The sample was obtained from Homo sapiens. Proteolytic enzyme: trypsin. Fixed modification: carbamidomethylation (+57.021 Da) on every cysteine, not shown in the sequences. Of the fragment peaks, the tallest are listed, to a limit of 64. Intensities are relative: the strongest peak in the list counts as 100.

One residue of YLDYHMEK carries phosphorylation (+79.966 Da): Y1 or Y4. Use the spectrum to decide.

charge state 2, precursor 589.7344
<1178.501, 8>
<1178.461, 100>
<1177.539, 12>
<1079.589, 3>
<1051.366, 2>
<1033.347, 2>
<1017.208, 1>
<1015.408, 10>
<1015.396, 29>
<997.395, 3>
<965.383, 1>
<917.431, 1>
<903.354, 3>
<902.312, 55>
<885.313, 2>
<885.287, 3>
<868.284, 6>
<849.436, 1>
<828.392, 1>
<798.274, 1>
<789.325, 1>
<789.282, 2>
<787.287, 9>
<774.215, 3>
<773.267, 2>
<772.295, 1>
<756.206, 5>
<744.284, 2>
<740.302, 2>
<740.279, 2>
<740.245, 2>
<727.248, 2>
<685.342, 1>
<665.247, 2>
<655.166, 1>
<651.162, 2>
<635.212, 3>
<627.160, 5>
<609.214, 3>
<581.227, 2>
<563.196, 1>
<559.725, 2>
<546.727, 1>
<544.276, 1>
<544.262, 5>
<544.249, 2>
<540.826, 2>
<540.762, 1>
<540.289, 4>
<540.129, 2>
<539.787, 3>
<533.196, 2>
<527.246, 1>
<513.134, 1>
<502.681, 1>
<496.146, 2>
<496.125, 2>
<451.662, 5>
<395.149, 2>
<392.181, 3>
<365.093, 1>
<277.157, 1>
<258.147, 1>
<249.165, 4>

It sits on Y4: YLDY[Phospho]HMEK. Evidence: y5 at 787.287, y6 at 902.312 and y7 at 1015.396. Fits Y4. Does not fit Y1.

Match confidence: high, 99%
Peak identities: y2-H2O = 258.15, b2 = 277.16, b3 = 392.18, y6++ = 451.66, int. DY[Phospho]H = 496.13, y4 = 544.25, parent-NH3++ = 581.23, int. DY[Phospho]HM = 627.16, b4 = 635.21, y5 = 787.29, y6-NH3 = 885.29, y6 = 902.31, y7-H2O = 997.40, y7 = 1015.40, parent = 1178.46